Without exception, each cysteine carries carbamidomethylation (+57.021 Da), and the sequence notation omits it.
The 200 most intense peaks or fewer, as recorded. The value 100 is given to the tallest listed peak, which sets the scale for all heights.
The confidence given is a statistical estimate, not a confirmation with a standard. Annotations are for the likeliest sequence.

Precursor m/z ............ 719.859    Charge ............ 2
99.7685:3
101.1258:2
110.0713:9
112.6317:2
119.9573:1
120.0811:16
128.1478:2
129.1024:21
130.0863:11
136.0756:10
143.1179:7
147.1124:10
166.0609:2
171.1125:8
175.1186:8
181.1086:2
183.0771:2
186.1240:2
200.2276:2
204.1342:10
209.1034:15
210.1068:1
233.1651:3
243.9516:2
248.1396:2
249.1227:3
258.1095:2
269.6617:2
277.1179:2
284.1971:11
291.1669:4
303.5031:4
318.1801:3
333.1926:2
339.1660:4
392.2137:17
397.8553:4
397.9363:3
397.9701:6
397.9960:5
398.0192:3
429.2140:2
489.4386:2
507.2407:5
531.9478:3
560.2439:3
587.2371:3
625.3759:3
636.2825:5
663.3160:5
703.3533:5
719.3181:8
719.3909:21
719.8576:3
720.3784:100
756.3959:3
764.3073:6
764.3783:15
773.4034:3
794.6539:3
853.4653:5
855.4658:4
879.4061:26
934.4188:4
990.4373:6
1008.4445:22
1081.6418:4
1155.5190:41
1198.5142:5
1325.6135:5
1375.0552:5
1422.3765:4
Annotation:
147.1124: y(1)
204.1342: y(2)
291.1669: y(3)
392.2137: y(4)
507.2407: y(5)
636.2825: y(6)
764.3783: y(7)
879.4061: y(8)
1008.4445: y(9)
1155.5190: y(10)
1325.6135: y(12)
663.3160: y(12)^2
171.1125: b(2)
284.1971: b(3)
129.1024: y(1)-18
130.0863: y(1)-17
186.1240: y(2)-18
990.4373: y(9)-18
143.1179: a(2)
719.8576: parent^2
249.1227: int(FE-28)
277.1179: int(FE)
318.1801: int(GLF)
120.0811: immonium F
Rank 1: IGLFEDKEDTSGK
Match confidence: 0.99
Mods: none | Elemental formula: C62H99N15O24 | Calculated monoisotopic mass: 1437.6987 Da | Precursor neutral mass: 1437.703 Da | Residues whose order the peaks leave open: none

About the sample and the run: The biological source of the sample is Schistosoma mansoni. Experimental condition: material: esophageal fragment; time: adult, 45 days after mouse infection. Proteolytic enzyme: trypsin.